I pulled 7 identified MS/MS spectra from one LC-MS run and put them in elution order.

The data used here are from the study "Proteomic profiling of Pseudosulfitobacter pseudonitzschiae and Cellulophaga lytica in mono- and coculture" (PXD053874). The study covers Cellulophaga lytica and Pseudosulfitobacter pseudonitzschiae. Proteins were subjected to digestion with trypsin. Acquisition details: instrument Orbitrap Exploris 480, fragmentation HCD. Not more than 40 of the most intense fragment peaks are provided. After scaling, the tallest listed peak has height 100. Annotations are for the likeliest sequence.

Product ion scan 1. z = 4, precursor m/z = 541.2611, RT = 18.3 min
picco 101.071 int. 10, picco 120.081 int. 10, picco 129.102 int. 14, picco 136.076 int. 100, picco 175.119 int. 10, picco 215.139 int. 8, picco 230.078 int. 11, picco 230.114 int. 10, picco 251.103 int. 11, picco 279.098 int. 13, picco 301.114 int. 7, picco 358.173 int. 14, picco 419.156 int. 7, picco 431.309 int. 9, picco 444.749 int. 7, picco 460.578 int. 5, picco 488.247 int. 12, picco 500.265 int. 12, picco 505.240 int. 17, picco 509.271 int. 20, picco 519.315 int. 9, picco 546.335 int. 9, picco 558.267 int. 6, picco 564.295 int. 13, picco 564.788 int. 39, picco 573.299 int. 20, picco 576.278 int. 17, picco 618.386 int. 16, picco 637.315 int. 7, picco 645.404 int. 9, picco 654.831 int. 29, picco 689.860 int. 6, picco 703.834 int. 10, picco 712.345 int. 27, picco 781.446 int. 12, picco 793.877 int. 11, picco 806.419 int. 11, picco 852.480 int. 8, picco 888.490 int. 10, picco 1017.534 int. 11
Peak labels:
101.07 → Q immonium
120.08 → F immonium
136.08 → Y immonium
175.12 → y(1)
230.11 → b(2)
251.10 → internal YD-CO
279.10 → internal YD
358.17 → b(3)
431.31 → y(3)
444.75 → y(7)++
500.27 → y(8)-H2O++
505.24 → b(4)
509.27 → y(8)++
546.34 → y(4)
558.27 → b(5)-H2O
564.30 → y(9)-H2O++
564.79 → y(9)-NH3++
573.30 → y(9)++
576.28 → b(5)
645.40 → y(5)
654.83 → y(10)++
703.83 → y(11)-NH3++
712.35 → y(11)++
793.88 → y(12)++
888.49 → y(7)
1017.53 → y(8)
Peptide: TQQFAYDYQENEVDKKR
Probability correct: 99%
Mods: none
Matched intensity: 77%
Bond coverage: 13 of 16
Protein match: Outer membrane protein assembly complex, YaeT protein (Celly_1946, F0RD67)
Residues whose order the peaks leave open: T1-Q2, N11-E12
Looks chimeric with: DNAYVGTTLK, 2+, precursor 541.28. Ions: b(2) 230.08, b(3) 301.11, y(5) 519.32, y(6) 618.39, y(7) 781.45, y(8) 852.48

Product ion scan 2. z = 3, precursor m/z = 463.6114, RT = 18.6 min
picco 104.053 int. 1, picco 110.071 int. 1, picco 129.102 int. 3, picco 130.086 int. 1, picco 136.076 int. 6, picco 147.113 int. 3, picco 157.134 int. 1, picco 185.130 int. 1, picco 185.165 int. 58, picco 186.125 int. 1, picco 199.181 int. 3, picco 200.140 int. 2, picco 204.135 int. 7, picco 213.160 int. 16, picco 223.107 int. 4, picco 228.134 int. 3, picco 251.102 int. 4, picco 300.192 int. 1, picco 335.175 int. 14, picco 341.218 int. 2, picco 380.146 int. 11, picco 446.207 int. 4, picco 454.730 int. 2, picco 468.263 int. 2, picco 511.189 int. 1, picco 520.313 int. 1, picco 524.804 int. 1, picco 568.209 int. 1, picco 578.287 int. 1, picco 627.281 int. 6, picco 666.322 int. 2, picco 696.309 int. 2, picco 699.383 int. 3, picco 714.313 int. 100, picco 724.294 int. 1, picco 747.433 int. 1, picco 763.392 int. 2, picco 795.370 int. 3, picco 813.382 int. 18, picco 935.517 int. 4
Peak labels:
129.10 → y(1)-H2O
130.09 → y(1)-NH3
147.11 → y(1)
200.14 → a(2)
228.13 → b(2)
341.22 → b(3)
468.26 → y(9)++
524.80 → y(10)++
747.43 → y(7)
935.52 → y(9)
Peptide: INLISTNSTVAKK
Probability correct: 90%
Mods: none
Matched intensity: 7%
Bond coverage: 5 of 12
Protein match: Uncharacterized protein (Celly_1349, F0RHD5)
Residues whose order the peaks leave open: I1-N2, S5-T6, N7-K12
Looks chimeric with: LVSYEMGK, 2+, precursor 463.74. Ions: y(2) 204.14, b(2) 213.16, b(3) 300.19, y(3) 335.18, y(5) 627.28, y(6) 714.31, y(7) 813.38

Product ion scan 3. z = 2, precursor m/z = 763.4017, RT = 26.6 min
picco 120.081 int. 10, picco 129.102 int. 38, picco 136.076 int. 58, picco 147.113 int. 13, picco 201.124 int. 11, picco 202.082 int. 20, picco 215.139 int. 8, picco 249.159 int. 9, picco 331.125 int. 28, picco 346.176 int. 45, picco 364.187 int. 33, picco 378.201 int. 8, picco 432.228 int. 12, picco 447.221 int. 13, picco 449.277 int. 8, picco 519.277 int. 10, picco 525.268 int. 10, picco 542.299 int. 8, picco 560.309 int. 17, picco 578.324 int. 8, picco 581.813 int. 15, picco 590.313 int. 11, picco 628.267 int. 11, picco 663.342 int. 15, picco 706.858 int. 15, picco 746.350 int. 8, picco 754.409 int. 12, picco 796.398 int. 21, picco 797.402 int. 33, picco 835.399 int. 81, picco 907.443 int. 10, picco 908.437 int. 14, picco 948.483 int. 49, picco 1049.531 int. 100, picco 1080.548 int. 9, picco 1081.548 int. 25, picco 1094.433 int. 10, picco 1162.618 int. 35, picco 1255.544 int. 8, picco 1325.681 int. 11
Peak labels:
129.10 → y(1)-H2O
136.08 → Y immonium
147.11 → y(1)
201.12 → b(2)
215.14 → internal LT
346.18 → b(3)-H2O
364.19 → b(3)
378.20 → internal YLT
519.28 → y(4)
525.27 → y(9)++
560.31 → b(5)-H2O
578.32 → b(5)
581.81 → y(10)++
590.31 → y(5)
663.34 → y(11)++
706.86 → y(12)++
746.35 → y(6)-H2O
835.40 → y(7)
948.48 → y(8)
1049.53 → y(9)
1162.62 → y(10)
1325.68 → y(11)
Peptide: LSYLTIAC[+71.0371]ADEKK
Probability correct: 90%
Protein match: Glycerol-3-phosphate dehydrogenase (Celly_1103, F0RFI4)

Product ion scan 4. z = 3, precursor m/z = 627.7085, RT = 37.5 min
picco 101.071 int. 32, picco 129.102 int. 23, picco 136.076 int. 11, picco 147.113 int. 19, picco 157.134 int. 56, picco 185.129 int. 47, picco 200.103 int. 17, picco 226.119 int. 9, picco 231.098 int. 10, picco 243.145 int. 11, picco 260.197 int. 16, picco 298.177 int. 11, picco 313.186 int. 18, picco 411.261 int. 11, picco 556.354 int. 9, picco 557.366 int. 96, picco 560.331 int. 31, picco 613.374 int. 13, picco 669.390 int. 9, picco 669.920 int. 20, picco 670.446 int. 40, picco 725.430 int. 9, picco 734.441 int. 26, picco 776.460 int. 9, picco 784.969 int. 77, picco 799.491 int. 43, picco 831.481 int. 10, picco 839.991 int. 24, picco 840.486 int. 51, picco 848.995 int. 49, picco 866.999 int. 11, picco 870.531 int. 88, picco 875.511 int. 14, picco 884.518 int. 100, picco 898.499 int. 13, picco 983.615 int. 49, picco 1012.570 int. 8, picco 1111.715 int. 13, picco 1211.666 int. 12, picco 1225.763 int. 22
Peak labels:
101.07 → Q immonium
129.10 → y(1)-H2O
147.11 → y(1)
157.13 → a(2)
185.13 → b(2)
200.10 → internal AQ
231.10 → internal TE
243.15 → internal NK
260.20 → y(2)
298.18 → internal LPS
313.19 → b(3)
411.26 → internal LPSL
556.35 → y(10)++
557.37 → y(5)
613.37 → y(11)++
669.92 → y(12)++
670.45 → y(6)
725.43 → y(13)-H2O++
734.44 → y(13)++
776.46 → y(14)-NH3++
784.97 → y(14)++
799.49 → y(7)
839.99 → y(15)-H2O++
840.49 → y(15)-NH3++
849.00 → y(15)++
870.53 → y(8)
875.51 → y(16)-H2O++
884.52 → y(16)++
898.50 → b(8)
983.62 → y(9)
1111.72 → y(10)
1211.67 → b(11)
1225.76 → y(11)
Peptide: IAQTEINKLAELPSLIK
Probability correct: 99%
Mods: none
Matched intensity: 92%
Bond coverage: 14 of 16
Protein match: ATPase AAA-2 domain protein (Celly_2413, F0RHG4)
Residues whose order the peaks leave open: P13-L15

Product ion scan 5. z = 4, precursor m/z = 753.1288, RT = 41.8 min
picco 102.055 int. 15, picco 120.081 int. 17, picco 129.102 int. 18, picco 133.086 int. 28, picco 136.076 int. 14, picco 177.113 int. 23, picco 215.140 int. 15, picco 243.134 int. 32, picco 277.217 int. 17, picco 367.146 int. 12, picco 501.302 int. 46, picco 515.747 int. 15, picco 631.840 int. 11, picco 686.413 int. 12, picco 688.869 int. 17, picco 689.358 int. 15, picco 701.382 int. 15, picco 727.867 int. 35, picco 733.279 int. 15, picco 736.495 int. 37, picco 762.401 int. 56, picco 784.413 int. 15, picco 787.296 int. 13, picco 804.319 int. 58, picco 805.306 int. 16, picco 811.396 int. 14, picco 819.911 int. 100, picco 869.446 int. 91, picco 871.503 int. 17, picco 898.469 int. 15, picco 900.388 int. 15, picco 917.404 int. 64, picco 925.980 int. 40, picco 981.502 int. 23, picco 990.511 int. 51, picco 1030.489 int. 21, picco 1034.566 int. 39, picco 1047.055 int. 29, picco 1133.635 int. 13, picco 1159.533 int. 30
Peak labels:
102.06 → E immonium
120.08 → F immonium
129.10 → y(1)-H2O
136.08 → Y immonium
215.14 → internal IE-CO
243.13 → internal IE
501.30 → y(4)
631.84 → y(11)++
686.41 → y(6)
688.87 → y(12)++
733.28 → b(7)
762.40 → y(13)++
787.30 → b(8)-NH3
804.32 → b(8)
811.40 → y(14)-NH3++
819.91 → y(14)++
869.45 → y(15)++
871.50 → y(8)
900.39 → b(9)-NH3
917.40 → b(9)
925.98 → y(16)++
981.50 → y(17)-H2O++
990.51 → y(17)++
1030.49 → b(10)
1034.57 → y(9)
1047.06 → y(18)++
1133.64 → y(10)
1159.53 → b(11)
Peptide: LGDNADM(ox)ALIELVDFNEVYNAGKPKEK
Probability correct: 99%
Mods: oxidation on M7
Matched intensity: 79%
Bond coverage: 15 of 26
Protein match: Large ribosomal subunit protein bL17 (rplQ, F0RF19)
Residues whose order the peaks leave open: L1-M7, N20-A21, G22-K23, P24-K27

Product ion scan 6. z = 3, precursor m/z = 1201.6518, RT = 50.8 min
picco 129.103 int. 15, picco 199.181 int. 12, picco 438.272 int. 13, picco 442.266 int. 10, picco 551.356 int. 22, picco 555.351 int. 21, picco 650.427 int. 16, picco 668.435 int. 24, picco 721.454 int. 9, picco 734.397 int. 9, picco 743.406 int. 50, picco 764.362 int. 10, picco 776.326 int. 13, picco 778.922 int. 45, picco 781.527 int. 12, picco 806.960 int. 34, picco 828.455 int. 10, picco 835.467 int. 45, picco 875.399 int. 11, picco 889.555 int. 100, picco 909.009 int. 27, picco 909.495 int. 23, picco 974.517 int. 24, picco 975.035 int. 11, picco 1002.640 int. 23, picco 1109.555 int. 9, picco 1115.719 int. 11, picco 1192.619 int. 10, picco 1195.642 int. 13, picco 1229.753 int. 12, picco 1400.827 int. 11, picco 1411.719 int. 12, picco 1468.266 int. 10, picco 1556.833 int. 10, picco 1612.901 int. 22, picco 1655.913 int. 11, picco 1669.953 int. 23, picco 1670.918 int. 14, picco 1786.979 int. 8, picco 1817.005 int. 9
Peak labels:
129.10 → y(1)-H2O
199.18 → a(2)
438.27 → y(3)
442.27 → internal ISLQ
551.36 → y(4)
555.35 → b(5)
650.43 → y(5)
668.44 → b(6)
721.45 → y(6)
734.40 → b(13)-H2O++
743.41 → b(13)++
778.92 → b(14)++
781.53 → b(7)
806.96 → y(15)++
828.46 → b(15)++
835.47 → y(16)++
889.56 → y(8)
909.01 → y(17)++
974.52 → y(18)++
1002.64 → y(9)
1115.72 → y(10)
1195.64 → prec-H2O+++
1229.75 → y(11)
1400.83 → y(13)
1411.72 → y(26)++
1468.27 → y(27)++
1556.83 → b(14)
1612.90 → y(15)
1655.91 → b(15)
1669.95 → y(16)
1786.98 → b(16)
1817.01 → y(17)
Peptide: LISLQLIKNDMTDAVMFGPDGNNLLPAAVLYKK
Probability correct: 98%
Mods: none
Matched intensity: 87%
Bond coverage: 18 of 32
Protein match: Nicotinamide mononucleotide adenylyltransferase (Celly_2735, F0RAI9)
Residues whose order the peaks leave open: L1-Q5, K8-D13, P19-D20, G21-N22, P26-A27, Y31-K33

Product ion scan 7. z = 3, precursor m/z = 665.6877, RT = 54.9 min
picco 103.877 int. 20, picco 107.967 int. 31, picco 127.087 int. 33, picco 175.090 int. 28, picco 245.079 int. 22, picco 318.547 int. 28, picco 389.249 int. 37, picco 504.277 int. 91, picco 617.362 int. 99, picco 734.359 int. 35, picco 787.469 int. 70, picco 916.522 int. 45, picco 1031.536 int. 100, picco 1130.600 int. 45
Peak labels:
175.09 → a(2)
245.08 → internal DE
389.25 → y(3)
504.28 → y(4)
617.36 → y(5)
734.36 → b(7)-H2O
787.47 → y(7)
916.52 → y(8)
1031.54 → y(9)
1130.60 → y(10)
Peptide: AMTYTIAIVDEGLLDLTR
Probability correct: 90%
Mods: none
Matched intensity: 84%
Bond coverage: 7 of 17
Protein match: Alpha-2-macroglobulin domain protein (Celly_1124, F0RFK4)
Residues whose order the peaks leave open: A1-I8, G12-L13, L16-R18